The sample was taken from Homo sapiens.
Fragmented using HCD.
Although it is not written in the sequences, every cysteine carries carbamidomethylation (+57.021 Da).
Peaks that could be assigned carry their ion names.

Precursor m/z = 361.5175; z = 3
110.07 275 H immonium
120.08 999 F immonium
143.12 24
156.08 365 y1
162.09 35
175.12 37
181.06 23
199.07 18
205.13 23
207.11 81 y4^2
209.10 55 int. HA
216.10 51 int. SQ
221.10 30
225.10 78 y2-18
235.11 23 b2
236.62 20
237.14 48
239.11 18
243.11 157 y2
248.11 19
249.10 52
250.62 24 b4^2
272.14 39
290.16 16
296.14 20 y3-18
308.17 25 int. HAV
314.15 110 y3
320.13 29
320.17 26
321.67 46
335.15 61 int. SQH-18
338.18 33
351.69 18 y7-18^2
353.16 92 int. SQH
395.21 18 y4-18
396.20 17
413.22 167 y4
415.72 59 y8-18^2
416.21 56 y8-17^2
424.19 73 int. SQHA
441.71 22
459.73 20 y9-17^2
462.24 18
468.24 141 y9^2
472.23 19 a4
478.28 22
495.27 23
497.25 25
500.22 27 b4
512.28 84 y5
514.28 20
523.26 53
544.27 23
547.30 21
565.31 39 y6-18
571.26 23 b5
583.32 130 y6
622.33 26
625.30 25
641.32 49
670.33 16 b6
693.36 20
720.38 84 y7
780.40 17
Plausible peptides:
1. FSQHAVVASH (almost certain)
Chemical formula: C48H71N15O14
Calculated mass: 1081.5305 Da
Explained intensity: 79%
From protein: ATP-sensitive inward rectifier potassium channel 10 (KCNJ10, P78508)
Protein positions: 181-190
Neutral mass: 1081.531 Da
Residues whose order the peaks leave open: none